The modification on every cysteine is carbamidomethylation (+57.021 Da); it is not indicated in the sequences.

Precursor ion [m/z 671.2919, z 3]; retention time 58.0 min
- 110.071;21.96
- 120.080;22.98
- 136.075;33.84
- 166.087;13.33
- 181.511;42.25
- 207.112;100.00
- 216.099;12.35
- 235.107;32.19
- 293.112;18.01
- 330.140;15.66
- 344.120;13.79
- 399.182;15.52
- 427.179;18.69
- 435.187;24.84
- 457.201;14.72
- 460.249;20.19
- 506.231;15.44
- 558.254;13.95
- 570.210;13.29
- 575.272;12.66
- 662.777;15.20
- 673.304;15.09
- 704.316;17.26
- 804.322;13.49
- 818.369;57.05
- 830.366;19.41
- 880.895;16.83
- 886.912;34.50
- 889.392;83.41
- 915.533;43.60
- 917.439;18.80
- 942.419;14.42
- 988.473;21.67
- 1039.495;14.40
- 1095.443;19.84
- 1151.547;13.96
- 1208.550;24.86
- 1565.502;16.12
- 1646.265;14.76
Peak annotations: Imm-H 110.071, Imm-F 120.080, Imm-Y 136.075, a(2) 207.112, b(2) 235.107, y(4) 460.249, y(5)-NH3 558.254, y(5) 575.272, y(12)++ 673.304, y(6) 704.316, b(7) 804.322, y(7) 818.369, y(16)++ 889.392, y(8) 917.439, y(9) 988.473, b(10) 1095.443, y(10) 1151.547, y(11) 1208.550
Match: SFTDDTHGYAVNEDDVAR, very high
Modified residues: none
Calculated monoisotopic mass: 2010.8555 Da
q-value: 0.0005
Protein match: Probable serine carboxypeptidase CPVL (CPVL, Q9H3G5)
Precursor neutral mass: 2010.854 Da
Peptide ends: one end was not made by the enzyme
Residues whose order the peaks leave open: S1-F2, T3-T6, D15-R18

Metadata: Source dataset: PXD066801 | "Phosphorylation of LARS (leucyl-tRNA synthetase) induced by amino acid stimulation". Sample species: Homo sapiens. Sample details: strain: HEK293T; material: cells; genotype: overexpression of FLAG-tagged LARS; extract: anti-FLAG affinity purification, in-gel digest of LARS band. Proteins were proteolysed with trypsin. The data come from Orbitrap Eclipse.